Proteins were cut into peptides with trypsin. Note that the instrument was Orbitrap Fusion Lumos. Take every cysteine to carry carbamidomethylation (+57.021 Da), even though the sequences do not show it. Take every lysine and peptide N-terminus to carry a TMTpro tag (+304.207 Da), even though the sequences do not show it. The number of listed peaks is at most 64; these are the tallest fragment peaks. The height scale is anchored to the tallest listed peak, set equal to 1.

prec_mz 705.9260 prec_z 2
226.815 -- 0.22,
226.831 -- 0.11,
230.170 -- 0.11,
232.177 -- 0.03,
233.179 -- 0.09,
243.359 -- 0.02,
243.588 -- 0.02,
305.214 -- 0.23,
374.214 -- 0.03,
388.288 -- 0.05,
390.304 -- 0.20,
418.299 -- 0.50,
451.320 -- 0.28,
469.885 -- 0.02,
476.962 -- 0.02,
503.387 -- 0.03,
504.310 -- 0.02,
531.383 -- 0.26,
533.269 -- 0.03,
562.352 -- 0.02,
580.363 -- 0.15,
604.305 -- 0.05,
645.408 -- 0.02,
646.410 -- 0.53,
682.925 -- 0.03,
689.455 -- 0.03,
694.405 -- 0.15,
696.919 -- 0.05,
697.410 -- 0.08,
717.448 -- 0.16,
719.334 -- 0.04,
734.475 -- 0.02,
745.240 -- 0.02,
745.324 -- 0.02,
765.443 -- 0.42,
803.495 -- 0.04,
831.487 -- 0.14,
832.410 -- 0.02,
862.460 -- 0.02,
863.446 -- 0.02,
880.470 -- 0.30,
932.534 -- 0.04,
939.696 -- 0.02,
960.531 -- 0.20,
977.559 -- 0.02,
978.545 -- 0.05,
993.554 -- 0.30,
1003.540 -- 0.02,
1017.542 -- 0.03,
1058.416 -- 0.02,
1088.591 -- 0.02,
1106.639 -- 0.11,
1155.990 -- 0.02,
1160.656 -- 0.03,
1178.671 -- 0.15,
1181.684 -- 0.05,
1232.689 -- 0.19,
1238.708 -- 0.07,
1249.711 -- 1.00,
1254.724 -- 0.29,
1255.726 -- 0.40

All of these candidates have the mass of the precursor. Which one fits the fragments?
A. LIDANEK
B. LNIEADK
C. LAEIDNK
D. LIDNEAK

Candidate A: LIDANEK. A count of matched b and y ions gives 12 for A, 4 for B, 4 for C and 8 for D.

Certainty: secure
Identified fragments: whole tag 305.21; a1 390.30; b1 418.30; y1 451.32; a2 503.39; b2 531.38; y2-H2O 562.35; y2 580.36; b3 646.41; a4 689.46; y3 694.41; precursor-H2O^2 696.92; precursor-NH3^2 697.41; b4 717.45; y4 765.44; a5 803.50; b5 831.49; y5-H2O 862.46; y5-NH3 863.45; y5 880.47; a6 932.53; b6 960.53; y6 993.55